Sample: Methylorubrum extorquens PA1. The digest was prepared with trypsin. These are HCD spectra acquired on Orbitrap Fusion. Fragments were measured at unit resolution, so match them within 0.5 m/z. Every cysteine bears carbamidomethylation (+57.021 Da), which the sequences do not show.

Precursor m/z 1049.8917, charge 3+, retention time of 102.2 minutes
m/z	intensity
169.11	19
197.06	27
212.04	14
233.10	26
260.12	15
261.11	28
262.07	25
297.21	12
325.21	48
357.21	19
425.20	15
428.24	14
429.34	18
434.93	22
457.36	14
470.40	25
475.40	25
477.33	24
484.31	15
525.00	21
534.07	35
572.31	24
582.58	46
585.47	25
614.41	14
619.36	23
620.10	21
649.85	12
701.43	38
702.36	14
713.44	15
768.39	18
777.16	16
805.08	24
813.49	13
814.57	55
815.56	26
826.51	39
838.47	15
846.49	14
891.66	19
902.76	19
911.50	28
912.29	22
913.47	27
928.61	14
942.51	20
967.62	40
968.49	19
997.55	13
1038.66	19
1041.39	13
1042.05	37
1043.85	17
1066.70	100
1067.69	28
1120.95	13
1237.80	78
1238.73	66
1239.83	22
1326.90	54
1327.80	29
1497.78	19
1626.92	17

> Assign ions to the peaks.
425.20: y3+ +YSR
572.31: y4+ +F
701.43: y5+ +E
814.57: y6+ +I
913.47: y7+ +V
457.36: y7++
1237.80: y10+ +PNL
619.36: y10++
1497.78: y12+ +ME
813.49: y13++ +Q
911.50: y15++ +PV
357.21: b3+ +VTR
470.40: b4+ +I
838.47: b8+
967.62: b9+ +E
484.31: b9++
1066.70: b10+ +V
534.07: b10++
582.58: b11++ +P
1326.90: b12+ +Y
891.66: b16++
902.76: y15-H2O++
1038.66: a10+
702.36: y5+ isotope
815.56: y6+ isotope
968.49: b9+ isotope
1067.69: b10+ isotope
1238.73: y10+ isotope
1327.80: b12+ isotope

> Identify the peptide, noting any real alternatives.
1. VTRIPGLTEVPYPVQMEPNLVIEFYSR [99%]

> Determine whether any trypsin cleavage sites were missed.
Uncut after R3; total 1.

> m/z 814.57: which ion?
At m/z 814.57: y6+, corresponding to the last 6 residues (IEFYSR), charge 1+.